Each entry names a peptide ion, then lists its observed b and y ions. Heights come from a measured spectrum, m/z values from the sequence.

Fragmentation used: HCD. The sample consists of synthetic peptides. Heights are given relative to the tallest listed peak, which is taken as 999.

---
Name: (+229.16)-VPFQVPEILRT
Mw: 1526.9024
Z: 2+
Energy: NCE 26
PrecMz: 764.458
mz: [1199.678,329.239,800.487,704.929,728.430,502.335,600.343,1026.582,701.418,827.499,955.557,1102.625,1139.666,573.360]
intensity: [999,619,110,100,90,50,50,50,30,30,30,20,20,10]
ion: ["y_10","b_1","b_5","b_10(2+)","y_6","y_4","y_10(2+)","b_7","b_4","y_7","y_8","y_9","b_8","b_3"]

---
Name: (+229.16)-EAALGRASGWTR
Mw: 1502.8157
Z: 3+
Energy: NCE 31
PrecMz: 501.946
mz: [502.275,175.119,614.835,665.359,677.337,414.250,573.312,606.299]
intensity: [999,30,20,20,20,10,10,10]
ion: ["y_9(2+)","y_1","b_10(2+)","b_11(2+)","y_6","b_6(2+)","y_11(2+)","y_5"]

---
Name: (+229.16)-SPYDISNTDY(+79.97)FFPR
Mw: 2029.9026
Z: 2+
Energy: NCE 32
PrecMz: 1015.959
mz: [317.202,692.345,809.338,1339.572,272.172,1714.715,805.429,1226.488,1222.579,175.119,892.461,1006.504,419.240,577.318,1025.413,924.365,1139.456,1454.599,566.309,857.861,1759.745,1107.552,1465.609,1612.677,1856.798,414.255]
intensity: [999,949,490,390,350,250,240,230,220,110,100,100,90,90,80,70,70,70,60,50,50,40,30,30,20,10]
ion: ["b_1","b_4","y_5","y_10","y_2","y_13","b_5","y_9","b_9","y_1","b_6","b_7","y_3","b_3","y_7","y_6","y_8","y_11","y_4","y_13(2+)","b_12","b_8","b_10","b_11","b_13","b_2"]

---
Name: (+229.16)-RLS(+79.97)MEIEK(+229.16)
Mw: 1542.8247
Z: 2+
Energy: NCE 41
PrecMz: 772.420
mz: [376.276,386.271,505.318,618.402,499.355,747.445,878.485]
intensity: [999,799,300,250,110,100,100]
ion: ["y_1","b_1","y_2","y_3","b_2","y_4","y_5"]

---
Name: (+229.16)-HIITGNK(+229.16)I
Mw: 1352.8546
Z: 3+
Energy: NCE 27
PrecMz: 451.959
mz: [480.313,367.229,761.472,660.424,593.397,297.202,347.726,489.360,603.403,240.660,376.237,381.240,433.258,611.887,694.445,132.102,751.466,184.118,302.205,437.782,874.556]
intensity: [999,619,549,408,352,267,225,211,183,155,141,113,84,70,56,42,42,14,14,14,14]
ion: ["b_2","b_1","y_5","y_4","b_3","b_3(2+)","b_4(2+)","y_2","y_3","b_2(2+)","b_5(2+)","y_5(2+)","b_6(2+)","b_7(2+)","b_4","y_1","b_5","b_1(2+)","y_3(2+)","y_6(2+)","y_6"]

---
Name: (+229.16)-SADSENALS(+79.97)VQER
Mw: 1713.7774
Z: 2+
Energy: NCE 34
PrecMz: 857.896
mz: [503.266,175.119,833.384,904.421,719.341,317.202,388.239,432.220,531.289,590.298,304.162,1017.505]
intensity: [999,589,320,320,240,230,160,160,140,100,90,90]
ion: ["b_3","y_1","b_6","b_7","b_5","b_1","b_2","y_3","y_4","b_4","y_2","b_8"]

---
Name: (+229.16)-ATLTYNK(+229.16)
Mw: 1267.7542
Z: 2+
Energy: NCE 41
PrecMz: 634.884
mz: [376.276,402.255,301.207,754.430,515.339,616.387,490.319,653.382,867.514,968.561,893.493]
intensity: [999,729,709,609,509,500,460,400,230,190,170]
ion: ["y_1","b_2","b_1","y_4","b_3","b_4","y_2","y_3","y_5","y_6","b_6"]

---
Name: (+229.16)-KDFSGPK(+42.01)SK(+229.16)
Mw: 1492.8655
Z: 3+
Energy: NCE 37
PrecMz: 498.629
mz: [463.308,365.737,473.292,633.413,376.276,764.414,620.361,707.393,730.466,394.247,317.210,787.488,358.265]
intensity: [999,599,390,290,280,170,120,120,120,90,60,50,10]
ion: ["y_2","y_4(2+)","b_2","y_3","y_1","b_5","b_3","b_4","y_4","y_5(2+)","y_3(2+)","y_5","b_1"]

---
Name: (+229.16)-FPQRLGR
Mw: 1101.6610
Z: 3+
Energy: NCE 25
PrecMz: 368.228
mz: [377.239,474.291,363.722,345.224,379.729,232.140,175.119,464.782,602.350,726.437,173.116,251.166,436.271]
intensity: [999,839,500,470,300,260,250,210,110,60,50,40,40]
ion: ["b_1","b_2","y_6(2+)","y_3","b_4(2+)","y_2","y_1","b_6(2+)","b_3","y_6","y_3(2+)","y_4(2+)","b_5(2+)"]

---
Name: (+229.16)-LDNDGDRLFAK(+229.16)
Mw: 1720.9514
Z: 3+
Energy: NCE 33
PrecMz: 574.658
mz: [518.311,687.351,432.287,458.281,594.381,447.313,376.276,508.254,632.846,707.465,859.399,343.254,690.359,572.324,489.800]
intensity: [999,599,350,230,220,200,190,160,160,160,140,60,50,40,30]
ion: ["y_7(2+)","b_4","y_5(2+)","b_2","y_3","y_2","y_1","b_7(2+)","y_9(2+)","y_4","b_6","b_1","y_10(2+)","b_3","y_6(2+)"]

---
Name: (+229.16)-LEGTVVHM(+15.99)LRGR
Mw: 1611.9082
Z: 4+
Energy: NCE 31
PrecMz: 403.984
mz: [630.366,393.214,442.748,529.318,343.254,472.297,492.282,729.434,262.478,295.501,324.684,501.326,175.119,232.140,251.166,328.524,542.806,571.317,828.503,388.242,648.361]
intensity: [999,980,961,773,509,509,302,283,151,132,113,94,57,57,38,38,38,38,38,19,19]
ion: ["b_4","y_6(2+)","y_7(2+)","b_3","b_1","b_2","y_8(2+)","b_5","y_6(3+)","y_7(3+)","y_5(2+)","y_4","y_1","y_2","y_4(2+)","y_8(3+)","y_9(2+)","y_10(2+)","b_6","y_3","y_5"]

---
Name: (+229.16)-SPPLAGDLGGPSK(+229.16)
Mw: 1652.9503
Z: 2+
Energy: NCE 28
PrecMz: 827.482
mz: [669.385,317.202,787.488,1337.763,867.477,674.403,695.429,959.536,560.361,617.382,624.392,1030.573,1240.710,376.276,620.859,980.561,1094.604,902.514,414.255,752.450,1143.657,1278.689]
intensity: [999,310,210,180,160,80,60,60,50,50,50,50,50,40,30,30,30,20,10,10,10,10]
ion: ["y_12(2+)","b_1","y_6","y_12","b_7","y_5","b_5","y_8","y_3","y_4","b_4","y_9","y_11","y_1","y_11(2+)","b_8","b_10","y_7","b_2","b_6","y_10","b_12"]